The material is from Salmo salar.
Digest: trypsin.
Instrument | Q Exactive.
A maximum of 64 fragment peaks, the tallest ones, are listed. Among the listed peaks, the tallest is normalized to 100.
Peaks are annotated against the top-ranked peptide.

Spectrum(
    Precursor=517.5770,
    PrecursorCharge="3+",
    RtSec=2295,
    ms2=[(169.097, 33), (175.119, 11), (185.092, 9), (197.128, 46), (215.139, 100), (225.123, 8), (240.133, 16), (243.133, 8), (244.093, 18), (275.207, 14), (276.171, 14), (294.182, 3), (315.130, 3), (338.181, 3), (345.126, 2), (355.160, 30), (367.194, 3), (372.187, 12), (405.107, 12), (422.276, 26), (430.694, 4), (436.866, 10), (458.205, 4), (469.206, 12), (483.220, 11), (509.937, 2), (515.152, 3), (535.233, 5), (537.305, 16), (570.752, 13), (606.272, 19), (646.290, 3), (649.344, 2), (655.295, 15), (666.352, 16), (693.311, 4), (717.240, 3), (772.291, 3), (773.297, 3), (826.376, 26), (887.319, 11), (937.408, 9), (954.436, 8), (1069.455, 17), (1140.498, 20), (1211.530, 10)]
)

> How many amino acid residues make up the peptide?
It contains 13 residues.

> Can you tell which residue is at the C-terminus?
Lysine (K).

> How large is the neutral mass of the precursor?
The m/z less the proton mass (1.00728), all multiplied by 3, is 1549.709 Da.

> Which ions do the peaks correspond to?
y2 +KK: 275.207
y3 +F: 422.276
y4 +D: 537.305
y5 +E: 666.352
y6 +C[Carbamidomethyl]: 826.376
y7 +Q: 954.436
y8 +D: 1069.455
y8++: 535.233
y9 +A: 1140.498
y9++: 570.752
y10 +A: 1211.530
y10++: 606.272
y11+++ +P: 436.866
b2 +EL: 243.133
y7-NH3: 937.408
y7-NH3++: 469.206
y11-NH3++: 646.290
b2-H2O: 225.123
a2: 215.139
int. PA: 169.097
int. PAA: 240.133
int. DQ: 244.093
int. FK: 276.171
int. ADQ: 315.130
int. PAAD: 355.160
int. C[Carbamidomethyl]ED: 405.107
int. PAADQ: 483.220

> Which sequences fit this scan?
ELPAADQC[Carbamidomethyl]EDFKK (near certain, 99%)